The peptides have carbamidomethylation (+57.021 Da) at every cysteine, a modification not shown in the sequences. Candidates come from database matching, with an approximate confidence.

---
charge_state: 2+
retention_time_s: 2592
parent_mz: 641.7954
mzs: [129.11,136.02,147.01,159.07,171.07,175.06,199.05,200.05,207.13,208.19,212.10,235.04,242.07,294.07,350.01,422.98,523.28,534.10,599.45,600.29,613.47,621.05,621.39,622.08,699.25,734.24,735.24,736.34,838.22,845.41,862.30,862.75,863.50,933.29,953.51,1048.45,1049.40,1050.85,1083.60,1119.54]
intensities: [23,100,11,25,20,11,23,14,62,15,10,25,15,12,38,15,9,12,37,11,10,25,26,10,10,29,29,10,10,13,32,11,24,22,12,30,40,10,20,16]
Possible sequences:
1) YADAQLSCQAR 0.99
Precursor error: -0.7 ppm
Matched intensity: 35%
Backbone bonds with an ion: 8 of 10
Protein match: Collectin-11 (Colec11, Q3SXB8)
Position in protein: 164-174
Residues whose order the peaks leave open: C8-A10
Peak annotations: a2+ 207.13 | b3+ 350.01 | y7+ 862.30 | y9+ 1048.45 | y6+ 734.24 | y5+ 621.39 | b2+ 235.04 | y8+ 933.29 | y10+ 1119.54 | y4+ 534.10 | y1+ 175.06

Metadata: Sample species: Mus musculus. The proteins were cleaved with trypsin. MS2 resolution: low (0.5 m/z tolerance).